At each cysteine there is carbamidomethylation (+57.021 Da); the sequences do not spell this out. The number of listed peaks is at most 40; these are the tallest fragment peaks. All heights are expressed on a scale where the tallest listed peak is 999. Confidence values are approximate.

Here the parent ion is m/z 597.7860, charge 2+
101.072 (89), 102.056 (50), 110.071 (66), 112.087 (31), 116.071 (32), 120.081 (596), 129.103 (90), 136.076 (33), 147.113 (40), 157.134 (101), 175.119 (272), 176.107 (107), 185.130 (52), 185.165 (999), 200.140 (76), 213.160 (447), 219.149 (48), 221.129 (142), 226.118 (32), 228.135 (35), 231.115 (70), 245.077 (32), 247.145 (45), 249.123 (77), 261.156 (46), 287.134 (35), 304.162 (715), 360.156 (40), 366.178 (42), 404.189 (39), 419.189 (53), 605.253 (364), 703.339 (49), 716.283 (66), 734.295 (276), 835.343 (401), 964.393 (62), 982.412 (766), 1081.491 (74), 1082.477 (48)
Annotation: {"imm E": 102.056, "imm R-NH3": 112.087, "imm F": 120.081, "y1": 175.119, "a2": 185.165, "b2": 213.160, "int. VF-CO": 219.149, "int. FT-CO": 221.129, "int. FT-H2O": 231.115, "int. ED": 245.077, "int. VF": 247.145, "int. FT": 249.123, "y2-NH3": 287.134, "y2": 304.162, "y3": 419.189, "y5": 605.253, "y6-H2O": 716.283, "y6": 734.295, "y7": 835.343, "y8-H2O": 964.393, "y8": 982.412}
Sequence: IVFTEGEDER
Certainty: 99%
Modified residues: none
Monoisotopic mass: 1193.5564 Da
Mass error: +0.8 ppm
Share of listed intensity explained: 84%
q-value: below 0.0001
Observed mass: 1193.557 Da

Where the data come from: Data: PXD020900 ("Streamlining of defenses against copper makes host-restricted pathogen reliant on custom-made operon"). Sample origin: Bordetella bronchiseptica. The study examines how Bordetella species cope with copper excess. Bacteria grown in Stainer-Scholte medium with or without 2 mM CuSO4 were analysed by shotgun proteomics of soluble and insoluble fractions to find copper-induced proteins. French press lysis; ultracentrifugation into soluble and insoluble fractions; short SDS-PAGE stacking, one gel slice per sample, in-gel trypsin digestion; nanoLC C18 500 mm, 170 min gradient; Q Exactive HCD top-15 DDA. Proteins were digested with trypsin. The mass spectrometer used for acquisition was Q Exactive.